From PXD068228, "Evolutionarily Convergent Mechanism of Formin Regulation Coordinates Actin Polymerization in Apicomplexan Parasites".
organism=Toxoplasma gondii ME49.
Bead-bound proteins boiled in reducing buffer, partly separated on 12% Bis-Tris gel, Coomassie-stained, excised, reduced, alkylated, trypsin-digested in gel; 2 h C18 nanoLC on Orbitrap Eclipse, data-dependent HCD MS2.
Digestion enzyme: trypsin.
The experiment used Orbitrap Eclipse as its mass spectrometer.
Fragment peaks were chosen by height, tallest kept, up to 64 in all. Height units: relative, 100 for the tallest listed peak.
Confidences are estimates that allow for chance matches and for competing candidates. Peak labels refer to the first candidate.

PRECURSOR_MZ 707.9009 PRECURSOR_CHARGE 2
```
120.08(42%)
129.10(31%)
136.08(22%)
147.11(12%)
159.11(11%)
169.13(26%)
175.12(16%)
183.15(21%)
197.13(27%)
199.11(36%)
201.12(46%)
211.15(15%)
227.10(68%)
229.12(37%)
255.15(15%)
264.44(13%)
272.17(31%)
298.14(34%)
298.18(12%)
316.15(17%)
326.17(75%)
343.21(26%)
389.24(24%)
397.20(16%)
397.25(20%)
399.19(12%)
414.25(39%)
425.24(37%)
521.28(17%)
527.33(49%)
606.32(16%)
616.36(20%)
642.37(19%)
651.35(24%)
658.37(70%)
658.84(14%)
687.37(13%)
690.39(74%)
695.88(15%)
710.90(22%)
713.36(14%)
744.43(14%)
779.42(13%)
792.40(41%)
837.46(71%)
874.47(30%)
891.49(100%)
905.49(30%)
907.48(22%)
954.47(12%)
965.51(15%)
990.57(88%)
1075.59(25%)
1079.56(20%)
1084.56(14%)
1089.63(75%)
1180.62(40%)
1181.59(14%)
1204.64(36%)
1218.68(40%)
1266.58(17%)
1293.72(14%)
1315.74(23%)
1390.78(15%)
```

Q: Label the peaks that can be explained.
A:
147.11 → y1+
389.24 → y3+
616.36 → y5+
744.43 → y6+
891.49 → y7+
990.57 → y8+
1089.63 → y9+
1218.68 → y10+
658.37 → y11++
197.13 → b2+
326.17 → b3+
425.24 → b4+
129.10 → y1-H2O+
874.47 → y7-NH3+
169.13 → a2+
298.18 → a3+
120.08 → imm F

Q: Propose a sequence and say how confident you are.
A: VPEVVFQNILEK
Confidence in the match: confident, 99%
Probably co-isolated: LPEGLLWSGSLSR/2 at m/z 707.89, with y1+ 175.12, b2+ 211.15, y6+ 606.32, y7+ 792.40, y8+ 905.49, y10+ 1075.59, y11+ 1204.64